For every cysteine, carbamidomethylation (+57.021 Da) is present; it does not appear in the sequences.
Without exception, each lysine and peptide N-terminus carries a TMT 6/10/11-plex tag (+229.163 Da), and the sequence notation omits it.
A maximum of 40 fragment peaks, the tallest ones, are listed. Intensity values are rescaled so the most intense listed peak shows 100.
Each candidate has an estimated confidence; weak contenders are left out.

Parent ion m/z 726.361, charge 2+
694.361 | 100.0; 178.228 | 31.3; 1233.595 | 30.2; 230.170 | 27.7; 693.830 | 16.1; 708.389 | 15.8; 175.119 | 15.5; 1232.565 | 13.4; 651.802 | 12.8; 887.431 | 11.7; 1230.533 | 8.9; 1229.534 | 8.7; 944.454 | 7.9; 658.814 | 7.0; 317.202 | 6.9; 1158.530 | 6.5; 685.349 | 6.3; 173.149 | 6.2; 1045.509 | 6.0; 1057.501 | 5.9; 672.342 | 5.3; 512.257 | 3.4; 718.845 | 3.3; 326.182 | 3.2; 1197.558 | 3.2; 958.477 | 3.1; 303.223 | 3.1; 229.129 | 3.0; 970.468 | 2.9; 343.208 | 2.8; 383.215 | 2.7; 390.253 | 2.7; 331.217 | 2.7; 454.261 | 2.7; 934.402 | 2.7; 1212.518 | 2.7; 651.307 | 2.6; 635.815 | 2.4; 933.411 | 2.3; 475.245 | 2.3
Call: TSM[Oxidation]GSNQASPAR
Reliability: highly likely, 90%
Formula: C54[13C]4H99N18[15N]O22S | Intensity explained: 48% | Bonds covered: 4 of 11 | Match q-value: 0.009 | Source protein: Protein Niban 1 (Niban1, Q9ESN0) | Protein positions: 587-598 | Order not shown by the fragments: S2-M3, G4-S9, P10-A11
Peak identities:
m/z 694.361: p-CH4SO^2
m/z 230.170: cleaved tag
m/z 175.119: y1
m/z 887.431: y9
m/z 1045.509: b9-CH4SO
m/z 1057.501: y11-CH4SO
m/z 326.182: y3-NH3
m/z 958.477: b8-CH4SO
m/z 303.223: a1
m/z 229.129: y2-NH3
m/z 970.468: y10-CH4SO
m/z 343.208: y3
m/z 390.253: a2
m/z 331.217: b1
m/z 934.402: b7-NH3

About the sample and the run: Source organism: Rattus norvegicus. Digestion protease: trypsin. Setup: Q Exactive, HCD.